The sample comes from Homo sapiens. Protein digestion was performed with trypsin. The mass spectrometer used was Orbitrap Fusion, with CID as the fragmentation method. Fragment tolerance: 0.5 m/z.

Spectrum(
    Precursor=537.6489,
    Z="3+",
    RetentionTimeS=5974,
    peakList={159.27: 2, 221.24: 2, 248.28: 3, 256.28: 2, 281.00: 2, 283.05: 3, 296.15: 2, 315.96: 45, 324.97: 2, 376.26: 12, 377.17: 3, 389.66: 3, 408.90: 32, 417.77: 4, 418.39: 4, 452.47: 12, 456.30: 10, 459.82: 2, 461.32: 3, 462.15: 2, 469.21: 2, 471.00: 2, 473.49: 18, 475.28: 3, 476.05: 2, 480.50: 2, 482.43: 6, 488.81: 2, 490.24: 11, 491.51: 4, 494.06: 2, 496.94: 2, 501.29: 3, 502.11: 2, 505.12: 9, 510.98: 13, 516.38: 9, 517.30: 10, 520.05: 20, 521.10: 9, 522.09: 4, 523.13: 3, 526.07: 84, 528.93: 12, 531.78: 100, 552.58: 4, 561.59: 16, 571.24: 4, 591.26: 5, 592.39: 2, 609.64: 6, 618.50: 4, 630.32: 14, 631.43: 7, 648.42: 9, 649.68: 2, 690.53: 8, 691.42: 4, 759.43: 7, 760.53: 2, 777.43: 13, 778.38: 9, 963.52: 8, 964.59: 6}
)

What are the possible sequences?
[+229.1629]-LSFLSWGTNK[+229.1629] (0.99)

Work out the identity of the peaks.
376.26 (y1) | 490.24 (y2) | 296.15 (y3^2+) | 648.42 (y4) | 417.77 (y5^2+) | 461.32 (y6^2+) | 690.53 (b4) | 777.43 (b5) | 963.52 (b6) | 482.43 (b6^2+) | 510.98 (b7^2+) | 561.59 (b8^2+) | 618.50 (b9^2+) | 630.32 (y4-18) | 408.90 (y5-18^2+) | 452.47 (y6-18^2+) | 759.43 (b5-18) | 473.49 (b6-18^2+) | 531.78 (prec-18^3+) | 377.17 (y1 13C) | 691.42 (b4 13C) | 760.53 (b5-18 13C) | 964.59 (b6 13C)

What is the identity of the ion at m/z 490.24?
The peak at m/z 490.24 comes from y2, that is, the last 2 residues (NK), charge 1+.

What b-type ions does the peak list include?
b4, b5, b6, b7, b8 and b9.

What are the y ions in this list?
y1, y2, y3, y4, y5 and y6.

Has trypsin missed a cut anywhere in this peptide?
Missed cleavages: none.